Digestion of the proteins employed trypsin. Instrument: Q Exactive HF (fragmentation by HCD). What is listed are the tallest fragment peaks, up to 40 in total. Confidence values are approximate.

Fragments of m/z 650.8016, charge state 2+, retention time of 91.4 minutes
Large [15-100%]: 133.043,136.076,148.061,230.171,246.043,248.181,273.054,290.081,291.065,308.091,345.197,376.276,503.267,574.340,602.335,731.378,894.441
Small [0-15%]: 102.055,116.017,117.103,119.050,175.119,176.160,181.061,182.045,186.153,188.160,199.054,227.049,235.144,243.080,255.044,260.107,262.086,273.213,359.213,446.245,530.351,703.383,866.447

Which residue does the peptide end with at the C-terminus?
Glutamate, i.e. E.

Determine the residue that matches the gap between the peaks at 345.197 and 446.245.
Observed difference: 101.048. Matching residue: threonine (T). Residue mass: 101.048.

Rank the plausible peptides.
(+229.16)-DTGVEYVC(+57.02)E
Est. probability: 99%

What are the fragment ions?
| m/z | ion |
|---|---|
| 102.06 | imm(E) |
| 133.04 | imm(C(cam)) |
| 136.08 | imm(Y) |
| 148.06 | y1 |
| 230.17 | cleaved tag |
| 260.11 | internal VC(+57.02) |
| 290.08 | y2-H2O |
| 308.09 | y2 |
| 345.20 | b1 |
| 446.25 | b2 |
| 503.27 | b3 |
| 574.34 | a4 |
| 602.34 | b4 |
| 703.38 | a5 |
| 731.38 | b5 |
| 866.45 | a6 |
| 894.44 | b6 |

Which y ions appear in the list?
y1 and y2.

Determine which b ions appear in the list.
b1, b2, b3, b4, b5 and b6.

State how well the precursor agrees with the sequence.
Calculation gives m/z 650.8001, hence an error of +2.4 ppm.

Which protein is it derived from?
Glyceraldehyde 3-phosphate dehydrogenase NAD(P) binding domain-containing protein (EMIHUDRAFT_421124, R1F431), residues 110 to 118.